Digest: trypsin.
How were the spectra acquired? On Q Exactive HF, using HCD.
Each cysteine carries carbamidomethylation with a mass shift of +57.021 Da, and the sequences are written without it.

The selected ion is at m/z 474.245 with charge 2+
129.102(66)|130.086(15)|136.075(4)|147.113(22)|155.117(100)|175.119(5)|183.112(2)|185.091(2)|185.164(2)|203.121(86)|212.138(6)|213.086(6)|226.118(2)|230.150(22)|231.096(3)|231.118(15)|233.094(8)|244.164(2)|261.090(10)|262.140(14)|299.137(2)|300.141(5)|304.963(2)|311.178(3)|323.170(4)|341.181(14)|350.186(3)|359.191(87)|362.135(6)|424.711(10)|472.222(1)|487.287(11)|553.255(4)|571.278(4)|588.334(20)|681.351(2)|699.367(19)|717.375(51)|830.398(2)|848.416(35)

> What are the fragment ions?
147.113 [y1], 262.140 [y2], 359.191 [y3], 487.287 [y4], 588.334 [y5], 717.375 [y6], 848.416 [y7], 424.711 [y7^2+], 231.118 [b2], 129.102 [y1-H2O], 130.086 [y1-NH3], 341.181 [y3-H2O], 699.367 [y6-H2O], 350.186 [y6-H2O^2+], 830.398 [y7-H2O], 203.121 [a2], 185.091 [int PD-CO], 212.138 [int TK-H2O], 213.086 [int PD], 230.150 [int TK], 231.096 [int ET], 233.094 [int ME-CO], 261.090 [int ME], 362.135 [int MET]

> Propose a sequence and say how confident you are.
VMETKPDK [99%]